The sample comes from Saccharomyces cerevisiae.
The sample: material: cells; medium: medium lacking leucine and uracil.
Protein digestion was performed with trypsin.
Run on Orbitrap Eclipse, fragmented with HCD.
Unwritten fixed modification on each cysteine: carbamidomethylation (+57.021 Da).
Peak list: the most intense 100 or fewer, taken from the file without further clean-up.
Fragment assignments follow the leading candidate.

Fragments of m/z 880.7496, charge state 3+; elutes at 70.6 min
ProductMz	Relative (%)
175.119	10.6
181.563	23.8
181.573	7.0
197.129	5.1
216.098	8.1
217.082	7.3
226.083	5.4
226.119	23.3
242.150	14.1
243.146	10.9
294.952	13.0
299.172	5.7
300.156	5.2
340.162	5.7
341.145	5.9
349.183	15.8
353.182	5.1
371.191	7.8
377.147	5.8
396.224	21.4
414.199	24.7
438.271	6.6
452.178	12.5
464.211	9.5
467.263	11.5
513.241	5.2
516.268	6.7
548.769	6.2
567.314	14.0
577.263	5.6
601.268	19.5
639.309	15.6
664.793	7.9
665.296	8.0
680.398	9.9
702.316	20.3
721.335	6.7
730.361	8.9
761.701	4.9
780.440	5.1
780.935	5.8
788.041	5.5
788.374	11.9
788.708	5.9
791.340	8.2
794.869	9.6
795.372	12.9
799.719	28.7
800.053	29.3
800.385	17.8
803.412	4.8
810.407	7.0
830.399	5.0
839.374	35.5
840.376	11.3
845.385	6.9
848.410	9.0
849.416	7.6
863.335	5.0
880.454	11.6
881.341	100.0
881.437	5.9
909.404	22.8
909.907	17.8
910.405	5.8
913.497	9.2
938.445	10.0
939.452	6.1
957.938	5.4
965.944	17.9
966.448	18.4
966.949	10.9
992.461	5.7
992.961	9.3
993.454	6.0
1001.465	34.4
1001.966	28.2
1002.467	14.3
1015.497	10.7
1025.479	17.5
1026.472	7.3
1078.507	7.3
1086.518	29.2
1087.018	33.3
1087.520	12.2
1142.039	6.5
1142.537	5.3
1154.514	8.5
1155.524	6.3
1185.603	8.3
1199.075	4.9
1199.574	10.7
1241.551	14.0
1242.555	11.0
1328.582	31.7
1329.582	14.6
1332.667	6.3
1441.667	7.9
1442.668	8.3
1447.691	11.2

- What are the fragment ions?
  y7 = 839.374; y18^2 = 1001.465; y19^2 isotope = 1087.018; y12 = 1328.582; y21^3 isotope = 800.053; y19^2 = 1086.518; y21^3 = 799.719; y18^2 isotope = 1001.966; int(ALND) = 414.199; int(PQ) = 226.119; y16^2 = 909.404; int(PQK[+42.0106]) = 396.224; y6 = 702.316; y5 = 601.268; y17^2 isotope = 966.448; y17^2 = 965.944; y21^3 2nd isotope = 800.385; y16^2 isotope = 909.907; y9 = 1025.479; y3 = 349.183; b5 = 639.309; y12 isotope = 1329.582; y18^2 2nd isotope = 1002.467; int(K[+42.0106]A) = 242.150; y11 = 1241.551; y14^2 isotope = 795.372; b4-NH3 = 452.178; y19^2 2nd isotope = 1087.520; int(PQK[+42.0106]A) = 467.263; y7 isotope = 840.376; y11 isotope = 1242.555; y17^2 2nd isotope = 966.949; b10 = 1199.574; y1 = 175.119; y8 = 938.445; y14^2 = 794.869; y4 = 464.211; y18-NH3^2 = 992.961; y10 = 1154.514; y13 isotope = 1442.668; a2 = 216.098; y12^2 isotope = 665.296; y13 = 1441.667; y12^2 = 664.793; int(SE) = 217.082; y13^2 = 721.335; y20-NH3^2 = 1142.039; y10 isotope = 1155.524; y8 isotope = 939.452; y18-NH3^2 isotope = 993.454; b3 = 341.145; y16^2 2nd isotope = 910.405; int(NDF) = 377.147; y18-H2O^2 = 992.461; int(NPQ) = 340.162; int(QK[+42.0106]) = 299.172; b2-H2O = 226.083; y20-NH3^2 isotope = 1142.537; y9^2 = 513.241; y21^2 = 1199.075

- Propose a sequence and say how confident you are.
  [+42.0106]-SNPQK[+42.0106]ALNDFLSSESVHTHDSSR
Posterior probability: 99%
Could also be: none